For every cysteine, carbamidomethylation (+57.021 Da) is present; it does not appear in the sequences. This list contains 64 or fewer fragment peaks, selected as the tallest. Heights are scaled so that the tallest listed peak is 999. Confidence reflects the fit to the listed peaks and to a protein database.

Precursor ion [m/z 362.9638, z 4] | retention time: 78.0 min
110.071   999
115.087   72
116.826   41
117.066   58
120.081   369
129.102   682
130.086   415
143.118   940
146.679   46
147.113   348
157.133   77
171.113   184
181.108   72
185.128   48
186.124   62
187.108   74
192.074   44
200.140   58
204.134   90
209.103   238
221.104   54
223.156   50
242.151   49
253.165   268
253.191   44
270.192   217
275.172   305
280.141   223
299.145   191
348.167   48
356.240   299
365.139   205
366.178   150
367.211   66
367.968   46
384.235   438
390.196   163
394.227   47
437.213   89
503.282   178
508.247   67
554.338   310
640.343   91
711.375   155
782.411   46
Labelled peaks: [(110.071, "imm. H"), (143.118, "internal-IG-CO"), (129.102, "y1-H2O"), (384.235, "b3"), (130.086, "y1-NH3"), (147.113, "y1"), (554.338, "b5"), (275.172, "y3"), (356.240, "a3"), (253.165, "b2-NH3"), (209.103, "internal-AH"), (280.141, "internal-AAH"), (270.192, "b2"), (171.113, "internal-IG"), (503.282, "y5"), (390.196, "y4"), (711.375, "y7"), (366.178, "internal-HID"), (640.343, "y6"), (204.134, "y2"), (437.213, "internal-AHID"), (157.133, "internal-IA-CO"), (187.108, "y2-NH3"), (181.108, "internal-AH-CO"), (367.211, "b3-NH3"), (186.124, "y2-H2O"), (242.151, "internal-GIA"), (185.128, "internal-IA"), (782.411, "y8")]
Possible peptides:
  IRNIGIAAHIDAGK	very strong, 99%
Elemental formula: C63H109N21O18
Monoisotopic mass: 1447.8259 Da
Mass error: +0.1 ppm
Explained intensity: 83%
Bonds covered: 11 of 13
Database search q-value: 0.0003
Protein: Elongation factor G (fusA, P56002)
Protein positions: 10-23
Residues the ladder does not order: I1-R2, I4-G5

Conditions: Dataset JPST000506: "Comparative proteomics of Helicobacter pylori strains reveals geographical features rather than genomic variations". Recorded for this sample: organism: Helicobacter pylori. Protein cleavage by trypsin.